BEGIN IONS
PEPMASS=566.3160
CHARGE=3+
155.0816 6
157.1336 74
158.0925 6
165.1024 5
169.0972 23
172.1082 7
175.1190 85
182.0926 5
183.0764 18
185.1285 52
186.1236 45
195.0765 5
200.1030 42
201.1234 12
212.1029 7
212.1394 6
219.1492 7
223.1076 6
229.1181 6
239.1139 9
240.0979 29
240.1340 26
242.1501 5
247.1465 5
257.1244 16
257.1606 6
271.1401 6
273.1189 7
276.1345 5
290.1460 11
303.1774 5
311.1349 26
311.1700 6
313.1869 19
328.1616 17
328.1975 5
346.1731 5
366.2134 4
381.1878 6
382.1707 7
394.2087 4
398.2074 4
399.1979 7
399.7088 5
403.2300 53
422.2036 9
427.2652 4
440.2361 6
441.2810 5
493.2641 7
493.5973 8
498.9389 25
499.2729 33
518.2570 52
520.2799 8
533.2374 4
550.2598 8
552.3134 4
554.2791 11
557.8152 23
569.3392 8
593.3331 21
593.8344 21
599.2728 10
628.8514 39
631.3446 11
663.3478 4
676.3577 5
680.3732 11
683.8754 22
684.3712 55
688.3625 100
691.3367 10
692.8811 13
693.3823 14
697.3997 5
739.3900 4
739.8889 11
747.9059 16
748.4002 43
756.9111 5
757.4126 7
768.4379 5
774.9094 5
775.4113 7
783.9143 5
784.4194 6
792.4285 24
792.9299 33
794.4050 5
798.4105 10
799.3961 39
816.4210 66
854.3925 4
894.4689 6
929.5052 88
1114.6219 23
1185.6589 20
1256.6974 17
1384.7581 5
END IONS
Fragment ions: 157.1336 [a2], 158.0925 [y1-17], 172.1082 [internal-AQ-28], 175.1190 [y1], 185.1285 [b2], 200.1030 [internal-AQ], 201.1234 [internal-ID-28], 229.1181 [internal-ID], 242.1501 [internal-LQ], 257.1244 [internal-QQ], 257.1606 [internal-AK(cam)], 271.1401 [internal-QAA], 273.1189 [y2-17], 290.1460 [y2], 313.1869 [b3], 328.1616 [internal-AQQ], 328.1975 [internal-AAK(cam)], 399.1979 [internal-AQQA], 399.7088 [y7-18^2+], 403.2300 [y3], 427.2652 [internal-K(cam)LQ], 441.2810 [internal-AAK(cam)L], 518.2570 [y4], 557.8152 [y9^2+], 593.3331 [y10^2+], 593.8344 [y10^2+ M+1], 628.8514 [y11^2+], 631.3446 [y5], 683.8754 [y12-18^2+], 684.3712 [y12-17^2+], 688.3625 [y6], 692.8811 [y12^2+], 693.3823 [y12^2+ M+1], 747.9059 [y13-18^2+], 748.4002 [y13-17^2+], 756.9111 [y13^2+], 757.4126 [y13^2+ M+1], 768.4379 [b7], 783.9143 [y14-17^2+], 784.4194 [y14-17^2+ M+1], 792.4285 [y14^2+], 792.9299 [y14^2+ M+1], 798.4105 [y7-18], 799.3961 [y7-17], 816.4210 [y7], 929.5052 [y8], 1114.6219 [y9], 1185.6589 [y10], 1256.6974 [y11], 1384.7581 [y12]
Candidate peptides:
- IAQQAAK(cam)LQGIDLDR (prob. 90%)
Mods: carbamidomethylation on K7 | Theoretical neutral mass: 1695.9268 Da | Share of listed intensity explained: 71% | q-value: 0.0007 | Observed mass: 1695.926 Da | Residues the ladder does not order: none

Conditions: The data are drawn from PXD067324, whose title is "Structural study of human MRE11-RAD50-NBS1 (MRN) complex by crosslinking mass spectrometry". The sample was taken from Homo sapiens. Sample conditions: material: purified recombinant MRN complex with ATM and DNA; strain: Expi293F (expression host); treatment: BS3 crosslinking with 80 bp dsDNA, ATP and ATM; extract: in-gel trypsin digest. The protease here was trypsin. The instrument was Orbitrap Exploris 480. Note that fragments of known charge are reported as if singly charged.